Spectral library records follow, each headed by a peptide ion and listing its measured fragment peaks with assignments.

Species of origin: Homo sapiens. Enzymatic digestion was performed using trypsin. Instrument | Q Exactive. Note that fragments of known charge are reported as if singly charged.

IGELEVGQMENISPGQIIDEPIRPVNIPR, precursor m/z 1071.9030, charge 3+
<pre>
171.111(3) = b2
175.118(3) = y1
187.070(2) = internal GE
211.143(2) = internal PI
215.136(2) = internal EL-CO
226.642(1)
240.133(1)
243.132(3) = internal EL
244.093(1) = internal EN
300.153(14) = b3
355.160(2)
358.550(2)
378.563(1)
429.196(10) = internal GELE
468.245(3)
503.763(2)
510.258(2)
528.264(7)
531.329(2) = y9 2+
542.280(9) = b5
553.330(2)
624.329(5) = internal PGQIID
641.348(7) = b6
653.860(3)
680.374(2)
715.393(2)
826.430(4) = b8
921.427(2)
952.523(3)
1091.510(2)
1130.099(12)
1130.632(2)
1147.509(2)
1190.690(37) = y10
1250.652(6)
1278.654(10) = y23-NH3 2+
1279.177(6)
1287.184(35) = y23 2+
1288.654(16)
1305.375(3)
1313.618(3) = b12
1315.637(2)
1318.618(2)
1328.669(3)
1336.721(16) = y24 2+
1401.231(3) = y25 2+
1401.723(12)
1404.736(2)
1503.860(3)
1814.016(45) = y16
1901.046(74) = y17
2014.120(18) = y18
2068.165(32)
2128.174(36) = y19
2144.254(3)
2257.224(21) = y20
2388.255(54) = y21
2516.311(13) = y22
2573.326(100) = y23
2672.400(47) = y24
2802.477(12)
3196.677(9)
</pre>
P(correct): 0.99